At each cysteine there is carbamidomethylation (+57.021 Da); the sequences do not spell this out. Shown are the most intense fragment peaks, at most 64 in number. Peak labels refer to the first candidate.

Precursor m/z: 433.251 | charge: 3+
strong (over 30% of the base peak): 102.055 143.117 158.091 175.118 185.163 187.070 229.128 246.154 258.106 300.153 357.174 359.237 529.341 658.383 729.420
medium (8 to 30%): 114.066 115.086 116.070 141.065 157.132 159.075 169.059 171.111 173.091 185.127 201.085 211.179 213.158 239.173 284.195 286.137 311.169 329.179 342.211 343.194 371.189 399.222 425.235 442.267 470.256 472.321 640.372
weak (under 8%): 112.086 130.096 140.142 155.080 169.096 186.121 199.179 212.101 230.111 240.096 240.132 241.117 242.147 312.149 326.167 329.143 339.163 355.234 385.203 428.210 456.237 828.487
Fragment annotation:
102.06 imm. E
112.09 imm. R-NH3
143.12 internal-AV-CO
157.13 internal-IA-CO
158.09 y1-NH3
159.08 internal-AD-CO
171.11 internal-AV
173.09 internal-AE-CO
175.12 y1
185.13 internal-IA
185.16 a2
187.07 internal-AD
201.09 internal-AE
213.16 b2
229.13 y2-NH3
242.15 internal-AVA
246.15 y2
258.11 internal-ADA
284.20 b3
286.14 internal-DAV
300.15 internal-IAD
342.21 y3-NH3
355.23 internal-GLIA
357.17 internal-ADAV
359.24 y3
371.19 internal-IADA
399.22 b4
470.26 b5
472.32 y4
529.34 y5
658.38 y6
729.42 y7
828.49 y8
Possible peptides:
1. VIADAVAEGLIAR | 0.99
Modifications: none | Chemical formula: C57H100N16O18 | Calculated monoisotopic mass: 1296.7402 Da | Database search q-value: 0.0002 | Source protein: Small ribosomal subunit protein uS2 (rpsB, O31212) | Protein positions: 217-229 | Neutral mass: 1296.731 Da

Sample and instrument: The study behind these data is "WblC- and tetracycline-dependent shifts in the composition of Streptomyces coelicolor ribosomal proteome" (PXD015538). The analysed material came from Streptomyces coelicolor A3(2). Conditions of this sample: strain: A3(2); material: 70S ribosome fraction; genotype: wild type; treatment: untreated. Proteins were cut into peptides with trypsin. Instrument: Q Exactive, HCD.